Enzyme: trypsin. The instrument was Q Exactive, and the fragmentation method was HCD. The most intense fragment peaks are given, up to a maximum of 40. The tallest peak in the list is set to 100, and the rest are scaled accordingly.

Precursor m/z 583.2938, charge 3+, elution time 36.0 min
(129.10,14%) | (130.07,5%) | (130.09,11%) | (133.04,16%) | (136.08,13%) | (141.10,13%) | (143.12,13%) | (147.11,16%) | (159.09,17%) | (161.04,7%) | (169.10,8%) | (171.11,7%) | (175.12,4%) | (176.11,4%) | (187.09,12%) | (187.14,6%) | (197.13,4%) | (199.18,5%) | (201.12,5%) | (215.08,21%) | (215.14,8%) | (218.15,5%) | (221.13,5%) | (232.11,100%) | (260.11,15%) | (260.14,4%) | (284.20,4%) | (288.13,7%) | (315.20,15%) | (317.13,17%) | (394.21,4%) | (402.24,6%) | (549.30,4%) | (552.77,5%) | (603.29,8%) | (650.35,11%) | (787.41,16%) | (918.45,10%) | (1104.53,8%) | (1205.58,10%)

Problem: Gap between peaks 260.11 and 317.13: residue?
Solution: Here the gap is 57.02, a match for glycine (G) with its residue mass of 57.02.

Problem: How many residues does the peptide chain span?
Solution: Residues: 15.

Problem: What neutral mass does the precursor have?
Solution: 1746.860 Da. Working: subtract the proton mass 1.00728 from the m/z, then multiply by 3.

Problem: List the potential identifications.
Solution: C[Carbamidomethyl]VGIITWMHTFSPAK
Probability: 0.99
Lower-ranked matches: -

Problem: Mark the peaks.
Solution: 147.11 -> y1 | 218.15 -> y2 | 315.20 -> y3 | 402.24 -> y4 | 549.30 -> y5 | 650.35 -> y6 | 787.41 -> y7 | 394.21 -> y7^2+ | 918.45 -> y8 | 1104.53 -> y9 | 552.77 -> y9^2+ | 1205.58 -> y10 | 603.29 -> y10^2+ | 260.11 -> b2 | 317.13 -> b3 | 129.10 -> y1-H2O | 130.09 -> y1-NH3 | 201.12 -> y2-NH3 | 133.04 -> a1 | 232.11 -> a2 | 141.10 -> PA-CO internal | 143.12 -> GI-CO internal | 169.10 -> PA internal | 171.11 -> GI internal | 187.14 -> IT-CO internal | 197.13 -> IT-H2O internal | 215.14 -> IT internal | 260.14 -> TW-CO internal | 284.20 -> GII internal | 288.13 -> TW internal | 159.09 -> immonium W

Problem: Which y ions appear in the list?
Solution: y1, y2, y3, y4, y5, y6, y7, y8, y9 and y10.

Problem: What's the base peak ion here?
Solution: m/z 232.11 is identified as a2, representing the first 2 residues (CV), charge 1+, minus CO.

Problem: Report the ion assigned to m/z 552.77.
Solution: The ion observed at m/z 552.77 is y9^2+. It represents the last 9 residues (WMHTFSPAK), charge 2+.

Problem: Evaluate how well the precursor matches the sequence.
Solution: The mass error is +0.6 ppm, as the calculated m/z is 583.2935.